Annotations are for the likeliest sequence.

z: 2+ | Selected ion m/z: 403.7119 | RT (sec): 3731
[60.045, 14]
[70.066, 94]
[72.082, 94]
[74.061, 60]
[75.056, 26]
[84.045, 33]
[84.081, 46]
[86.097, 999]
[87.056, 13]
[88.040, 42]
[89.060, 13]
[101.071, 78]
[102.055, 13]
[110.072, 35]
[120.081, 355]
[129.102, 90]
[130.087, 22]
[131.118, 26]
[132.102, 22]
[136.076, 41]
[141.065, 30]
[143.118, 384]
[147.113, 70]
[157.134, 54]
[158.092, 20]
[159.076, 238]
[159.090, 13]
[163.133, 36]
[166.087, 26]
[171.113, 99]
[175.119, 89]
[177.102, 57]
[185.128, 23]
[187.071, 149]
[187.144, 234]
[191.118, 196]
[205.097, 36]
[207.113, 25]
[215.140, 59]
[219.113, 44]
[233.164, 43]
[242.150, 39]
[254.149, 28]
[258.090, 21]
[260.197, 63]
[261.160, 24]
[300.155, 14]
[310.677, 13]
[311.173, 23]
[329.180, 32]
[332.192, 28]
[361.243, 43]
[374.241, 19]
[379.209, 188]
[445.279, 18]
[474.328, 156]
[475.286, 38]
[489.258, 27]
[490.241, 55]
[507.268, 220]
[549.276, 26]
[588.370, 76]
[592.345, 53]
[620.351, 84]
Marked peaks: y1 +R = 175.12, y3 +GF = 379.21, y4 +Q = 507.27, y5 +L = 620.35, y5^2+ = 310.68, b2 +DA = 187.07, b3 +L = 300.16, y1-NH3 = 158.09, y4-H2O = 489.26, y4-NH3 = 490.24, a1 = 88.04, a2 = 159.08, AL-CO internal = 157.13, GF-CO internal = 177.10, AL internal = 185.13, GF internal = 205.10, LQ internal = 242.15, immonium Q-NH3 = 84.05, immonium L/I = 86.10, immonium Q = 101.07, immonium F = 120.08
Peptide matches:
- DALQGFR	0.95
Molecular formula: C35H55N11O11
Monoisotopic mass: 805.4083 Da
Share of listed intensity explained: 53%
Bonds covered: 4 of 6
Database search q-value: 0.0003
Protein: RRM domain-containing protein (NEMVEDRAFT_v1g85286, A7RKX3)
Location: 189-195
Protein's organism: Nematostella vectensis
Measured neutral mass: 805.409 Da
Stretches of unproven order: D1-A2, G5-F6

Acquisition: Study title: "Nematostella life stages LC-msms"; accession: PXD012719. Sample: Nematostella vectensis. Digestion was done with trypsin. Acquisition details: instrument Q Exactive, fragmentation HCD.